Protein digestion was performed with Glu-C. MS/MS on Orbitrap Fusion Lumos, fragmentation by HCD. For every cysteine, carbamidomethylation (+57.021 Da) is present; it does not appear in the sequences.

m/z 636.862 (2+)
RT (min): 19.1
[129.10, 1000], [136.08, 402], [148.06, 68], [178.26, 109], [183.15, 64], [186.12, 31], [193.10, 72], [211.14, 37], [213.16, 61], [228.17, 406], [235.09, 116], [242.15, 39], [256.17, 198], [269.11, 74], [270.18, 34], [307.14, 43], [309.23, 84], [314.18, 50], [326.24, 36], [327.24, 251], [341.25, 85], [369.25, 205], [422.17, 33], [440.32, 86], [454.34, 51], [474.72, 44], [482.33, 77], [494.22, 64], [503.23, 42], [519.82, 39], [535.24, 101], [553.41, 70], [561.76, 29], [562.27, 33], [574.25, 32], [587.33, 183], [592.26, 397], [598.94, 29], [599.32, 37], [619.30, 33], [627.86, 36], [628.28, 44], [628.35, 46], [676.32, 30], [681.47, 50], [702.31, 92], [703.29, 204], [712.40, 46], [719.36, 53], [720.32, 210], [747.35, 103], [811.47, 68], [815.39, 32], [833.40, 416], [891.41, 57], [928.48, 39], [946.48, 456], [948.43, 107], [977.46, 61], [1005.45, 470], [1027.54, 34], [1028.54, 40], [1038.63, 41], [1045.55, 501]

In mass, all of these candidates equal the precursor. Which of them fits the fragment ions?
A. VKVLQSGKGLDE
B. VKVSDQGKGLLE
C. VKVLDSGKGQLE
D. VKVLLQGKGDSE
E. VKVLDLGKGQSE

The peptide is VKVLLQGKGDSE (D).

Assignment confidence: firm
Peak assignments:
y10+: 1045.55
y9+: 946.48
y8+: 833.40
b2+: 228.17
y6+: 592.26
b3+: 327.24
y7+: 720.32
y7-NH3+: 703.29
y11++: 587.33
y2+: 235.09
y5+: 535.24
y7-H2O+: 702.31
b4+: 440.32
internal-KVL: 341.25
b3-H2O+: 309.23
b5+: 553.41
y1+: 148.06
internal-VL: 213.16
internal-KVLL: 454.34
b6+: 681.47
internal-QGK: 314.18
p-NH3++: 628.35
b10+: 1038.63
y10-H2O+ iso1: 1028.54
b10++: 519.82
y9-H2O+: 928.48
internal-LQ: 242.15
b2-NH3+: 211.14
p-H2O++: 627.86
internal-VLL: 326.24
y10-H2O+: 1027.54
y8-H2O+: 815.39
y6-H2O+: 574.25
internal-GK: 186.12